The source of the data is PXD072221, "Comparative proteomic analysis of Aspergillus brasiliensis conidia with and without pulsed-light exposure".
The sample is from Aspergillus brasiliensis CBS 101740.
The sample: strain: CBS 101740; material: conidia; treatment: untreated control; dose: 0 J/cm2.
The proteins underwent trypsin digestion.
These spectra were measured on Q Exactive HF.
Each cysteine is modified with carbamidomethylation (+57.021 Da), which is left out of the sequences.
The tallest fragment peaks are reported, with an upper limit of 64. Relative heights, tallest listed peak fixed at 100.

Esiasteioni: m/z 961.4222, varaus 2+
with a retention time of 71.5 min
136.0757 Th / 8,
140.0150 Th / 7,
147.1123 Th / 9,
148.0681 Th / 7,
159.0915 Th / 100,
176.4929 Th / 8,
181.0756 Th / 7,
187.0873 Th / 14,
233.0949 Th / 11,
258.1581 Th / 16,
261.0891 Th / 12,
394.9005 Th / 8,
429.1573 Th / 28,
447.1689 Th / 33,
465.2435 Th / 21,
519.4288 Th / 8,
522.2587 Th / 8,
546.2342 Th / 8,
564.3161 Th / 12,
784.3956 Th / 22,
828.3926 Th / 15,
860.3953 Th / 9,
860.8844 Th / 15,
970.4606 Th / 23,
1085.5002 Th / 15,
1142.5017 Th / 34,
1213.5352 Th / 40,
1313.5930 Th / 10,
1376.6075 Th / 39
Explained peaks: Y immonium 136.08, y1 147.11, W immonium 159.09, a2 233.09, b2 261.09, b3-H2O 429.16, b3 447.17, y4 465.24, b4 546.23, y5 564.32, y7 784.40, y9 970.46, y11 1142.50, y12 1213.54, y13 1376.61
Peptide matches: {"EMWVYAGDGEGYVNGFK": "confident"}
Modified residues: none
Elemental formula: C88H120N20O27S
Monoisotopic mass: 1920.8352 Da
Matched intensity: 73%
Bonds covered: 10 of 16
Protein match: Jacalin-type lectin domain-containing protein (ASPBRDRAFT_59581, A0A1L9U538)
Measured neutral mass: 1920.830 Da